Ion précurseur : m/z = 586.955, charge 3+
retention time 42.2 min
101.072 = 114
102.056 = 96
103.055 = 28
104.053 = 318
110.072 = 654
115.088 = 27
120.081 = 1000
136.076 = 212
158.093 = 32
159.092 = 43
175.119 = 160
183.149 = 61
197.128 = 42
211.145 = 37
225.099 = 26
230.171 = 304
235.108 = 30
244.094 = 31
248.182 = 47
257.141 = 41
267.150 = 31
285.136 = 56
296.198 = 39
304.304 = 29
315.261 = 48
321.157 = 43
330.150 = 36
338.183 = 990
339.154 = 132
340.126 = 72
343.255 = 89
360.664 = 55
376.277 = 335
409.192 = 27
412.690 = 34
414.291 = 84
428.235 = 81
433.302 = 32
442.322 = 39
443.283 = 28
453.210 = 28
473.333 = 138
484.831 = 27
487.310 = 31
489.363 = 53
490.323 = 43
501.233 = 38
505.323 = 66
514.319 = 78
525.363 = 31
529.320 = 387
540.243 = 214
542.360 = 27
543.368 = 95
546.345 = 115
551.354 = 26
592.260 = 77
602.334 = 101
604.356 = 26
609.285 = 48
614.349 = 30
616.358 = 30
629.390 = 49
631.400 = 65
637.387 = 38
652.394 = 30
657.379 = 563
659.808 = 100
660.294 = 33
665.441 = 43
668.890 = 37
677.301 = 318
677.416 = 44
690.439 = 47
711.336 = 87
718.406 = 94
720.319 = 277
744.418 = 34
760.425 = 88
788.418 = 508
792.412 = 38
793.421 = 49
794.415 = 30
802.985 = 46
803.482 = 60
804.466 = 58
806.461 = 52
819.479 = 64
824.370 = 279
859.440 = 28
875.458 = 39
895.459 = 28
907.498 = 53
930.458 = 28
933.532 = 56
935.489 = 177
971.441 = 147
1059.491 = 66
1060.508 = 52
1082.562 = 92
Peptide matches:
1. (tmt)-IADQMFFHSDYR 99%
Modified residues: a TMT 6/10/11-plex tag on the N-terminus; Chemical formula: C77[13C]4H116N19[15N]O22S; Calculated mass: 1757.8398 Da; Intensity explained: 66%; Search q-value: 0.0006; Observed mass: 1757.843 Da; Residues the ladder does not order: none
Assignments:
m/z 120.081: Imm-F
m/z 338.183: y2
m/z 110.072: Imm-H
m/z 657.379: b4
m/z 788.418: b5
m/z 529.320: b3
m/z 104.053: Imm-M
m/z 677.301: y5
m/z 230.171: tag ion
m/z 824.370: y6
m/z 540.243: y4
m/z 136.076: Imm-Y
m/z 935.489: b6
m/z 175.119: y1
m/z 971.441: y7
m/z 339.154: y5²⁺
m/z 101.072: Imm-Q
m/z 1082.562: b7
m/z 343.255: b1
m/z 760.425: a5
m/z 711.336: b10²⁺
m/z 414.291: b2
m/z 340.126: int. HSD
m/z 285.136: int. FH
m/z 907.498: a6
m/z 315.261: a1
m/z 321.157: y2-NH3
m/z 257.141: int. FH-CO
m/z 330.150: y5-H2O²⁺
m/z 412.690: y6²⁺
m/z 158.093: y1-NH3
m/z 244.094: int. DQ
m/z 453.210: y3
m/z 225.099: int. HS

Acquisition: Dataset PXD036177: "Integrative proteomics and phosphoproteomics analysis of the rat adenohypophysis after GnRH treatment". Origin (species): Rattus norvegicus. Sample details: material: adenohypophysis; multiplexed conditions: negative control and GnRH (gonadorelin) treated. The enzyme used for digestion was trypsin. The fragmentation method was HCD, and the measurements were made on Q Exactive HF.